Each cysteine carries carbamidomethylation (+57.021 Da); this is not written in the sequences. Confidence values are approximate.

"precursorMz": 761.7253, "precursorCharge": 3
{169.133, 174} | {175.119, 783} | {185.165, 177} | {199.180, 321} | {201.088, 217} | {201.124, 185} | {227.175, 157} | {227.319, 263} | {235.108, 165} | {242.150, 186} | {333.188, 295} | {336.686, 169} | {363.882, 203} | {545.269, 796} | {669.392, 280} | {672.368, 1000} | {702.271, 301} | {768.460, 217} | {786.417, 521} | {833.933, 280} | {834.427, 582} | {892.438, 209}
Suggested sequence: EAFPPGLVLDDVMLQLPDGTR - 0.90
Monoisotopic mass: 2282.1617 Da | Precursor mass error: -3.3 ppm | Bond coverage: 5 of 20 | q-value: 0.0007 | Protein match: PilZ domain-containing protein (MXAN_2604, Q1D950) | Protein's organism: Myxococcus xanthus
Fragment ions: y1 (175.119), b2 (201.088), int. LQ (242.150), y3 (333.188), y5 (545.269), y7 (786.417)

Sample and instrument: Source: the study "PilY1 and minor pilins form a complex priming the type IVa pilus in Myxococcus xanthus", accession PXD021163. Species of origin: Myxococcus xanthus DK 1622. Sample conditions: strain: DK1622 derivative. Cleaved with trypsin. The instrument used was Q Exactive.